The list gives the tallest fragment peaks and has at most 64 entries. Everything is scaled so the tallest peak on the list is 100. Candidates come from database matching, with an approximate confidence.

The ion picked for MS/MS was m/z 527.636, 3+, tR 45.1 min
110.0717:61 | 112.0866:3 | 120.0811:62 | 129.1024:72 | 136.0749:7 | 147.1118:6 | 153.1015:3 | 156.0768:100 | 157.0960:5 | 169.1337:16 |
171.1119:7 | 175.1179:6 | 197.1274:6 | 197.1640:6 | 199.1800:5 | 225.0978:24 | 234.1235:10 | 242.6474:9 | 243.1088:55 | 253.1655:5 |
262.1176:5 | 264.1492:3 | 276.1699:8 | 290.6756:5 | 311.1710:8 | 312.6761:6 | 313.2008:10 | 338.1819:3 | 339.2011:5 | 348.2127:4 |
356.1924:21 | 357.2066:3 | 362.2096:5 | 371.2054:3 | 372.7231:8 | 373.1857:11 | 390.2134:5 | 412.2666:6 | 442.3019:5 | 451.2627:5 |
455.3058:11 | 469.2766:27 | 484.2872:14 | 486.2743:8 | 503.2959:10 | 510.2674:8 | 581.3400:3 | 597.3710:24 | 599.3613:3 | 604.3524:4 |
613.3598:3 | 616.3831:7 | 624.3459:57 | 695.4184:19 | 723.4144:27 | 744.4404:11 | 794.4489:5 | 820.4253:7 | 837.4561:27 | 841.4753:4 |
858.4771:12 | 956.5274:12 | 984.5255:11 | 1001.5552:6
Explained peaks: 156.0768: y1 +H, 243.1088: y2 +S, 356.1924: y3 +L, 469.2766: y4 +L, 597.3710: y5 +K, 744.4404: y6 +F, 372.7231: y6^2, 858.4771: y7 +N, 157.0960: b1 +[Carbamyl]-L, 313.2008: b2 +R, 412.2666: b3 +V, 264.1492: b4^2 +D, 624.3459: b5 +P, 312.6761: b5^2, 723.4144: b6 +V, 362.2096: b6^2, 837.4561: b7 +N, 984.5255: b8 +F, 613.3598: b10^2 +KL, 225.0978: y2-H2O, 338.1819: y3-H2O, 451.2627: y4-H2O, 290.6756: y5-NH3^2, 510.2674: b4-NH3, 820.4253: b7-NH3, 604.3524: b10-H2O^2, 129.1024: a1, 695.4184: a6, 956.5274: a8, 169.1337: int. PV-CO, 197.1274: int. PV, 234.1235: int. NF-CO, 262.1176: int. NF, 276.1699: int. FK, 311.1710: int. PVN, 371.2054: int. RVD, 390.2134: int. NFK, 442.3019: int. KLLS, 503.2959: int. NFKL, 110.0717: imm(H), 112.0866: imm(R-NH3), 120.0811: imm(F)
Top candidate: [Carbamyl]-LRVDPVNFKLLSH 0.99
Monoisotopic mass: 1579.8835 Da
Intensity explained: 85%
Bonds covered: 12 of 12
Neutral mass: 1579.886 Da
Order not shown by the fragments: none

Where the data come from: The sample material stems from Homo sapiens. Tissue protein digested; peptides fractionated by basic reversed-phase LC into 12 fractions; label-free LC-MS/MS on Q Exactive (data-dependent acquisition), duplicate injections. Conditions of this sample: material: lung tissue; clinical group: adjacent non-tumor lung; method: label-free LC-MS/MS, Q Exactive, basic reversed-phase fractionation; fraction: bRPLC fraction 02. MS2 fragmentation method: HCD.